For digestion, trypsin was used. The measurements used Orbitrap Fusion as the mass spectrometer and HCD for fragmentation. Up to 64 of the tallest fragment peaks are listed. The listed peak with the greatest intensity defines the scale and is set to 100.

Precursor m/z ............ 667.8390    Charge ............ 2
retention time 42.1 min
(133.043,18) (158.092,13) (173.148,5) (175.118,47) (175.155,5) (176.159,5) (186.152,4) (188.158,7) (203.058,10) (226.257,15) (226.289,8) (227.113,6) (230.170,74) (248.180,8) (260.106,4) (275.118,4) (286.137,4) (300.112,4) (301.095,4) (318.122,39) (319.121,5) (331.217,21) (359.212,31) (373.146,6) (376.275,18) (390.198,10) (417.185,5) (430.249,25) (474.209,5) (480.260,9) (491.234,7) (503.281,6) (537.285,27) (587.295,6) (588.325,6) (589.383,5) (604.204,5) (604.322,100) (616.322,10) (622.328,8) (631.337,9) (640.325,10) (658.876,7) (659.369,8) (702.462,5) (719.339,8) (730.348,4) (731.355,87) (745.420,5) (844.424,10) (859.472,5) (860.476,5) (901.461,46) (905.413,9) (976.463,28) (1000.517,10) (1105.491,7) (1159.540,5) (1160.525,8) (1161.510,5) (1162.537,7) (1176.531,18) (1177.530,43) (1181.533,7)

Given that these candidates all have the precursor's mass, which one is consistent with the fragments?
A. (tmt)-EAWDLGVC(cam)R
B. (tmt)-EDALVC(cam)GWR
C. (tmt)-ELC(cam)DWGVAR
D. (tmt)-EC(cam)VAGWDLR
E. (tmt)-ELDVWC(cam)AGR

A.

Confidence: 99%
What each peak is: 604.322 = y5, 731.355 = b4, 230.170 = tag ion, 175.118 = y1, 901.461 = b6, 318.122 = y2-17, 359.212 = b1, 976.463 = y8, 430.249 = b2, 331.217 = a1, 133.043 = immonium C(cam), 158.092 = y1-17, 1000.517 = b7, 616.322 = b3, 844.424 = b5, 905.413 = y7, 719.339 = y6, 491.234 = y4, 373.146 = internal-AWD, 588.325 = a3, 587.295 = y5-17, 474.209 = y4-17, 417.185 = y3-17, 260.106 = internal-VC(cam), 286.137 = internal-DLG